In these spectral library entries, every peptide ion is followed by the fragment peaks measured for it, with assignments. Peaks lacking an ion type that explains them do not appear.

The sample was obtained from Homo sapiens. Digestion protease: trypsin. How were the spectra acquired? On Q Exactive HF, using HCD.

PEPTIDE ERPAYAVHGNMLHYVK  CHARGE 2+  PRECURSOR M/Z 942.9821
130.086	61	y1-NH3
136.076	47	imm Y
147.113	148	y1
246.181	62	y2
269.125	236	b2-NH3
273.136	67	internal HY-CO
286.151	251	b2
301.130	156	internal HY
382.189	63	internal MLH
400.199	61	internal HYV
409.245	325	y3
546.305	254	y4
548.271	119	b10++
613.788	253	b11++
617.296	42	b5
659.387	70	y5
661.333	44	b12-H2O++
661.831	55	b12-NH3++
670.330	299	b12++
688.345	56	b6
729.858	101	b13-H2O++
730.365	129	b13-H2O++ 13C
738.862	999	b13++
787.407	192	b7
790.413	57	y6
800.417	49	y14++
811.889	112	b14-NH3++
820.394	837	b14++
860.930	53	b15-H2O++
861.426	137	b15-NH3++
869.930	470	b15++
870.430	586	b15++ 13C
878.457	167	y15++
924.466	137	b8
933.978	437	precursor-H2O++
934.474	782	precursor-NH3++
961.489	135	y8
981.497	52	b9
1095.542	87	b10
1098.540	135	y9
1209.568	49	b11-NH3
1226.566	139	b11
1268.654	45	y11
1311.671	259	a12
1321.641	50	b12-H2O
1322.653	70	b12-NH3
1339.657	528	b12
1476.740	227	b13
1599.819	184	y14
Reliability: very strong

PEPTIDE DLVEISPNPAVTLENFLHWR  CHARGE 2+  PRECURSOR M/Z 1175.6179
169.097	58	internal PA
175.119	215	y1
197.128	70	internal TL-H2O
201.124	183	a2
212.103	116	internal PN
215.139	65	internal TL
229.119	391	b2
328.188	245	b3
342.205	62	internal LVE
361.199	104	y2
380.193	68	internal PNPA
429.234	69	a4
457.231	402	b4
498.259	130	y3
570.316	94	b5
611.338	86	y4
639.334	59	b6-H2O
657.343	79	b6
741.894	160	y12++
847.449	194	y14++
872.450	195	y6
890.964	110	y15++
938.482	61	y16-H2O++
1001.495	166	y7
1061.542	66	y18++
1114.586	160	y8
1215.626	406	y9
1297.659	59	y10-NH3
1314.695	201	y10
1385.722	62	y11
1482.789	494	y12
1596.828	86	y13
1676.842	80	y14-NH3
1693.888	999	y14
1780.922	657	y15
1894.025	117	y16
2023.039	69	y17
Reliability: very strong

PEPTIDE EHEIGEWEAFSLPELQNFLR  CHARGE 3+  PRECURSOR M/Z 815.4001
173.129	42	internal SL-CO
175.119	91	y1
183.149	24	internal LP-CO
199.107	29	internal PE-CO
201.124	65	internal SL
211.145	21	internal LP
215.139	32	internal EI-CO
227.103	54	internal PE
243.135	36	internal EI
267.110	35	b2
288.136	53	internal EW-CO
288.204	26	y2
316.129	27	internal EW
340.188	21	internal LPE
396.150	34	b3
505.713	37	b8++
508.780	135	y8++
549.314	39	y4
566.249	22	b5
673.376	21	y11-H2O++
677.371	68	y5
695.299	101	b6
790.458	133	y6
881.365	73	b7
901.482	22	y7-H2O
919.509	82	y7
999.530	49	y8-NH3
1010.416	138	b8
1016.554	999	y8
1063.459	35	b9-H2O
1081.453	169	b9
1129.646	37	y9
1200.533	36	a10
1216.678	99	y10
1228.535	39	b10
1297.549	93	b11-H2O
1315.544	41	b11
1363.739	35	y11
1410.640	39	b12-H2O
Reliability: very strong